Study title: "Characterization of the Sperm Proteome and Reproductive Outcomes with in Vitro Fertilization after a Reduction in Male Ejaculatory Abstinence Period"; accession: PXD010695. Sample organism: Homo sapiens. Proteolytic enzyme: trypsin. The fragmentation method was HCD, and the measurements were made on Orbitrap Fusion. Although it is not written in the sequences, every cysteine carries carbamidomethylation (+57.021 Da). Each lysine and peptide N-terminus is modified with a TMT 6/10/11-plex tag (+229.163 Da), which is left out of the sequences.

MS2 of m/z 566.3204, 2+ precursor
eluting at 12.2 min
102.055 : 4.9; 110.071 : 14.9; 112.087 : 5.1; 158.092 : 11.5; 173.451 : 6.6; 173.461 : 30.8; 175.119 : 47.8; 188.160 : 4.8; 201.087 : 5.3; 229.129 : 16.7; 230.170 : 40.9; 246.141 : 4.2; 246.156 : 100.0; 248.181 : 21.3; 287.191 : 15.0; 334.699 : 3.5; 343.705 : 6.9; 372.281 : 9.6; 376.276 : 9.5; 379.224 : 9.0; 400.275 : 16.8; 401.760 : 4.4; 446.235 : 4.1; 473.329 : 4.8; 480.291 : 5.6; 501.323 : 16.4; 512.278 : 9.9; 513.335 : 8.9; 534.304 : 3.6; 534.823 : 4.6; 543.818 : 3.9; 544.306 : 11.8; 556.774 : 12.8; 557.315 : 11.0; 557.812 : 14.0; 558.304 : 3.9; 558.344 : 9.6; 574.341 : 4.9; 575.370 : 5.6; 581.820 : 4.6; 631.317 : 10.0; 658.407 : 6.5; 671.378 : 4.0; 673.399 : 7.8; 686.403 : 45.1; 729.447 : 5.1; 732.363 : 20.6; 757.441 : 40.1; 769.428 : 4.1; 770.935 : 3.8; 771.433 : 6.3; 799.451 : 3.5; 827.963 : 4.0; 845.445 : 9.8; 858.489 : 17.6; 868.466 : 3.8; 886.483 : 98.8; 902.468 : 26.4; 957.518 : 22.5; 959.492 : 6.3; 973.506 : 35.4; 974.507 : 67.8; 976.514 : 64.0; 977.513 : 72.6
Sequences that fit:
#1 GLTGQAEAR | 0.99
Monoisotopic mass: 1130.6247 Da
Error: +1.4 ppm
Bond coverage: 8 of 8
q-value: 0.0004
Source protein: Ubiquitin thioesterase OTU1 (YOD1, Q5VVQ6)
Organism: Homo sapiens
Interpreted peaks:
102.055 : 4.9 <imm E>; 110.071 : 14.9 <none>; 112.087 : 5.1 <imm R-17>; 158.092 : 11.5 <y1-17>; 173.451 : 6.6 <none>; 173.461 : 30.8 <none>; 175.119 : 47.8 <y1>; 188.160 : 4.8 <none>; 201.087 : 5.3 <AE internal>; 229.129 : 16.7 <y2-17>; 230.170 : 40.9 <cleaved tag>; 246.141 : 4.2 <none>; 246.156 : 100.0 <y2>; 248.181 : 21.3 <none>; 287.191 : 15.0 <b1>; 334.699 : 3.5 <none>; 343.705 : 6.9 <none>; 372.281 : 9.6 <a2>; 376.276 : 9.5 <none>; 379.224 : 9.0 <none>; 400.275 : 16.8 <b2>; 401.760 : 4.4 <none>; 446.235 : 4.1 <y4>; 473.329 : 4.8 <a3>; 480.291 : 5.6 <none>; 501.323 : 16.4 <b3>; 512.278 : 9.9 <none>; 513.335 : 8.9 <none>; 534.304 : 3.6 <none>; 534.823 : 4.6 <none>; 543.818 : 3.9 <none>; 544.306 : 11.8 <none>; 556.774 : 12.8 <none>; 557.315 : 11.0 <precursor-18^2>; 557.812 : 14.0 <precursor-18^2+i>; 558.304 : 3.9 <none>; 558.344 : 9.6 <b4>; 574.341 : 4.9 <none>; 575.370 : 5.6 <none>; 581.820 : 4.6 <none>; 631.317 : 10.0 <y6>; 658.407 : 6.5 <a5>; 671.378 : 4.0 <none>; 673.399 : 7.8 <none>; 686.403 : 45.1 <b5>; 729.447 : 5.1 <a6>; 732.363 : 20.6 <y7>; 757.441 : 40.1 <b6>; 769.428 : 4.1 <none>; 770.935 : 3.8 <none>; 771.433 : 6.3 <none>; 799.451 : 3.5 <none>; 827.963 : 4.0 <none>; 845.445 : 9.8 <y8>; 858.489 : 17.6 <a7>; 868.466 : 3.8 <b7-18>; 886.483 : 98.8 <b7>; 902.468 : 26.4 <none>; 957.518 : 22.5 <b8>; 959.492 : 6.3 <none>; 973.506 : 35.4 <none>; 974.507 : 67.8 <none>; 976.514 : 64.0 <none>; 977.513 : 72.6 <none>